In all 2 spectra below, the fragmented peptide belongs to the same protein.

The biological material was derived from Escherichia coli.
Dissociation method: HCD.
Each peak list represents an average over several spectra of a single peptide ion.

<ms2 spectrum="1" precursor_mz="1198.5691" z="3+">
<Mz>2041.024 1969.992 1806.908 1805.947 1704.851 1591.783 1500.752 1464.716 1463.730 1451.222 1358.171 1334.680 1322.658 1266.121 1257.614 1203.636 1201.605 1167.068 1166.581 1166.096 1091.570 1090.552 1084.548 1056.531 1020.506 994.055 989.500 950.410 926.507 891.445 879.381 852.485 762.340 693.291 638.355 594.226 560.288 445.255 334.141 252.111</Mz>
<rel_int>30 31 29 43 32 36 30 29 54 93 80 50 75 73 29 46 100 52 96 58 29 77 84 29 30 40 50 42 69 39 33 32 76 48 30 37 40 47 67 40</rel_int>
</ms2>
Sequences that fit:
- FGEMEVWALEAYGAAYTLQEMLTVKSDDVNGR: near certain
Assignments: 334.141 = b3 | 445.255 = y4 | 560.288 = y5 | 594.226 = b5 | 693.291 = b6 | 762.340 = y7 | 879.381 = b7 | 950.410 = b8 | 989.500 = y9 | 1020.506 = y18++ | 1084.548 = y20++ | 1090.552 = y10 | 1091.570 = y10 isotope | 1166.096 = y21++ | 1166.581 = y21++ isotope | 1167.068 = y21++ 2nd isotope | 1201.605 = y22++ | 1203.636 = y11 | 1257.614 = y23-NH3++ | 1266.121 = y23++ | 1322.658 = y24++ | 1334.680 = y12 | 1358.171 = y25++ | 1451.222 = y26++ | 1463.730 = y13 | 1464.716 = y13 isotope | 1500.752 = y27++ | 1591.783 = y14 | 1704.851 = y15 | 1805.947 = y16

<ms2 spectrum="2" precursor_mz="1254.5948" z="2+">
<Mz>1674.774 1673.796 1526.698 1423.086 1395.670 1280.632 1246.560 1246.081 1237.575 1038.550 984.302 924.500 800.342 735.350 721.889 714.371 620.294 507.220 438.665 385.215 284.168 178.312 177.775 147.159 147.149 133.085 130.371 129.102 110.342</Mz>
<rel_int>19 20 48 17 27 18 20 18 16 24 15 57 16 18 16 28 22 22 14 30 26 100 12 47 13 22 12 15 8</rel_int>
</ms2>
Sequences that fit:
- FGSSQLSQFMDQNNPLSEITHK: near certain
Assignments: 129.102 = y1-H2O | 284.168 = y2 | 385.215 = y3 | 507.220 = b5 | 620.294 = b6 | 714.371 = y6 | 924.500 = y8 | 1038.550 = y9 | 1246.081 = p-NH3++ | 1280.632 = y11 | 1395.670 = y12 | 1526.698 = y13 | 1673.796 = y14 | 1674.774 = y14 isotope

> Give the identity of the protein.
DNA-directed RNA polymerase subunit beta (rpoB, P0A8V2).

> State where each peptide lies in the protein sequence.
FGSSQLSQFMDQNNPLSEITHK (506-527), FGEMEVWALEAYGAAYTLQEMLTVKSDDVNGR (1270-1301).

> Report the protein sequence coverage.
Residue count: 54 covered of 1342 total (4%).